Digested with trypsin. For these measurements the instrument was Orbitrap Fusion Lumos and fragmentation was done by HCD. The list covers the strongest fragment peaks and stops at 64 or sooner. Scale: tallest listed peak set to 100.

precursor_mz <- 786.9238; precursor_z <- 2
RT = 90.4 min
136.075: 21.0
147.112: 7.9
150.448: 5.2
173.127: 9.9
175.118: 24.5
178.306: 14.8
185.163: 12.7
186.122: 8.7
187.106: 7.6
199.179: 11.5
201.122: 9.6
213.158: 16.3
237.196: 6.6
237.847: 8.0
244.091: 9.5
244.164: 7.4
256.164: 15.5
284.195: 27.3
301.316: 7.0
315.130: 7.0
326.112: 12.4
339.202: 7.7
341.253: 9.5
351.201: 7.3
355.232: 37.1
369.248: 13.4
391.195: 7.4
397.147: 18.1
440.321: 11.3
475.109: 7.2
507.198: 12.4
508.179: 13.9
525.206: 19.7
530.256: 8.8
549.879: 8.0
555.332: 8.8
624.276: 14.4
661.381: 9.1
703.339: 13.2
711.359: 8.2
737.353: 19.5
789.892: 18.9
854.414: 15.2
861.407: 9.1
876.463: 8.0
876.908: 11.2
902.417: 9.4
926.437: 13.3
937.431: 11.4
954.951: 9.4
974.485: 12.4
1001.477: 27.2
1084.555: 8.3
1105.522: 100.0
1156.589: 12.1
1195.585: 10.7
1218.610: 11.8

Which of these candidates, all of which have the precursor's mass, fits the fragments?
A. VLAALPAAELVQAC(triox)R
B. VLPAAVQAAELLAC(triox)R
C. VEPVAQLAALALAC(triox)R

Pick A, VLAALPAAELVQAC(triox)R. Matches among the b and y ions: 12 for A, 4 for B and 3 for C.

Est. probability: 90%
Peak assignments: 175.118 y1 +R, 326.112 y2 +C(triox), 397.147 y3 +A, 525.206 y4 +Q, 624.276 y5 +V, 737.353 y6 +L, 937.431 y8 +AE, 1105.522 y10 +PA, 1218.610 y11 +L, 213.158 b2 +VL, 284.195 b3 +A, 355.232 b4 +A, 507.198 y4-H2O, 508.179 y4-NH3, 185.163 a2, 256.164 int(LAA), 369.248 int(LAAL)